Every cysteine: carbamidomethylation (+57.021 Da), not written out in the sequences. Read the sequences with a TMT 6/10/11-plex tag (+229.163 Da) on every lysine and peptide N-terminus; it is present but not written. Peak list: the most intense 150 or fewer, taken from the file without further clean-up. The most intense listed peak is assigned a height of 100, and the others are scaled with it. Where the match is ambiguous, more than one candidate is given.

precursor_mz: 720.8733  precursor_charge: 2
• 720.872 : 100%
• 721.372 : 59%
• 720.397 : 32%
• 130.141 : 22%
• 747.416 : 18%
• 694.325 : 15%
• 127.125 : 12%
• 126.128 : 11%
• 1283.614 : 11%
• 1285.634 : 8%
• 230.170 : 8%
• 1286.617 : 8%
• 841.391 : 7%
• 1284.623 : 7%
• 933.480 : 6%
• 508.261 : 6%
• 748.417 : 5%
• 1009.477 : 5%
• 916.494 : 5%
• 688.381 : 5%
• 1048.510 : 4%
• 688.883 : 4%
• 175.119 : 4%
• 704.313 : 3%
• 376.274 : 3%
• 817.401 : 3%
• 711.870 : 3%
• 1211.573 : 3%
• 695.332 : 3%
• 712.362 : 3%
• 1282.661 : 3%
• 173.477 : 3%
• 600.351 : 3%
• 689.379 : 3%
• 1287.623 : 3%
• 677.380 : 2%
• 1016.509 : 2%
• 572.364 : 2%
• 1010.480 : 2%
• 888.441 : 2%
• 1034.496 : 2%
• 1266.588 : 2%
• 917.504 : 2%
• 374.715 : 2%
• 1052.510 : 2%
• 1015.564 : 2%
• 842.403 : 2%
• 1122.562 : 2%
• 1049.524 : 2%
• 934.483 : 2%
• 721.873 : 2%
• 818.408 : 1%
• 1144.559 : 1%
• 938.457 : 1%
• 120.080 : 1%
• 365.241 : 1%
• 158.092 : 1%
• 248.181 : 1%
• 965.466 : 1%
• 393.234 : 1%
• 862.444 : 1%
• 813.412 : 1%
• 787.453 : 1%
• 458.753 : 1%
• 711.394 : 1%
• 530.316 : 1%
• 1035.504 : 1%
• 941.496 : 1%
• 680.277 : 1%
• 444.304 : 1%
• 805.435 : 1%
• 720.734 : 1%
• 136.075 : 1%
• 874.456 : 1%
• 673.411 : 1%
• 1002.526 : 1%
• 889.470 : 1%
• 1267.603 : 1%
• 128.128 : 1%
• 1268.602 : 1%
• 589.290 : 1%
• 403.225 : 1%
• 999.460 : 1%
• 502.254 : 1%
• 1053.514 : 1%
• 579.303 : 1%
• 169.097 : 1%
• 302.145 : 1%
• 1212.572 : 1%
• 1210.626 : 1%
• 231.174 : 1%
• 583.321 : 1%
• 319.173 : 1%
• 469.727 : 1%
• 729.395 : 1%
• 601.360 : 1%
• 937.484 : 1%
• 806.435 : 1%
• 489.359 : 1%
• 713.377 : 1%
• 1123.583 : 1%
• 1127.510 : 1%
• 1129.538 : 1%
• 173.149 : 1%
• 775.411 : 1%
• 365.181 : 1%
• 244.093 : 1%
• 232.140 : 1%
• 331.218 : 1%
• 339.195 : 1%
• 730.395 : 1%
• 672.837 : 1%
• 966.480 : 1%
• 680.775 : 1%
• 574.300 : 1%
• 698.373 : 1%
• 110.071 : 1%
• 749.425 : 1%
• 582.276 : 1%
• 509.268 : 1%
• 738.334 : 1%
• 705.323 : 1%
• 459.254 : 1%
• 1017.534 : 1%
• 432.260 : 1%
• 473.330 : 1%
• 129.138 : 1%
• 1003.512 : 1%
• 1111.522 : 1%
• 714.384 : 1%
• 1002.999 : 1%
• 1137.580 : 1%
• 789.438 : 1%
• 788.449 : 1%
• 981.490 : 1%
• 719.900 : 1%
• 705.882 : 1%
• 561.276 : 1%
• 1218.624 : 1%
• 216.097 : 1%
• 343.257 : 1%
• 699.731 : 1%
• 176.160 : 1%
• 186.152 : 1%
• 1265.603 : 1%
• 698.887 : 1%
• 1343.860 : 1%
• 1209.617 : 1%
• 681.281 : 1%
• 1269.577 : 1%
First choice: YDADFPAISGR - confident
Calculated mass: 1439.7248 Da | Mass error: +5.0 ppm | Intensity explained: 62% | Cleavages seen: 10 of 10 | Protein match: DNA-directed RNA polymerases I, II, and III subunit RPABC3 (CHLRE_02g102800v5, A0A2K3E2E7) | Residues: 39-49 | Organism: Chlamydomonas reinhardtii | Measured neutral mass: 1439.732 Da | Stretches of unproven order: none
Peak identities: 120.080 is Imm-F; 126.128 is reporter ion; 127.125 is reporter ion; 128.128 is reporter ion; 129.138 is reporter ion; 130.141 is reporter ion; 136.075 is Imm-Y; 158.092 is y1-NH3; 169.097 is int. PA; 175.119 is y1; 230.170 is whole tag; 231.174 is whole tag isotope; 232.140 is y2; 302.145 is y3-NH3; 319.173 is y3; 365.241 is a1; 393.234 is b1; 432.260 is y4; 508.261 is b2; 509.268 is b2 isotope; 579.303 is b3; 583.321 is y6-NH3; 600.351 is y6; 694.325 is b4; 695.332 is b4 isotope; 711.870 is p-H2O(2+); 712.362 is p-NH3(2+); 720.872 is p(2+); 721.372 is p(2+) isotope; 721.873 is p(2+) 2nd isotope; 747.416 is y7; 748.417 is y7 isotope; 749.425 is y7 2nd isotope; 841.391 is b5; 862.444 is y8; 933.480 is y9; 934.483 is y9 isotope; 938.457 is b6; 981.490 is a7; 1009.477 is b7; 1010.480 is b7 isotope; 1048.510 is y10; 1122.562 is b8

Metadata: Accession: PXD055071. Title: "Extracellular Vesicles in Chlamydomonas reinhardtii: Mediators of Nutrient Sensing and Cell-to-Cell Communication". Taxonomy: Chlamydomonas reinhardtii. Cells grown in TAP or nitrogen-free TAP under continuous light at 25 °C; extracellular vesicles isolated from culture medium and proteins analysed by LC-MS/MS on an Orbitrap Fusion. Sample conditions: material: extracellular vesicles from culture medium. Peptides were produced with trypsin as the protease. Run on Orbitrap Fusion, fragmented with HCD.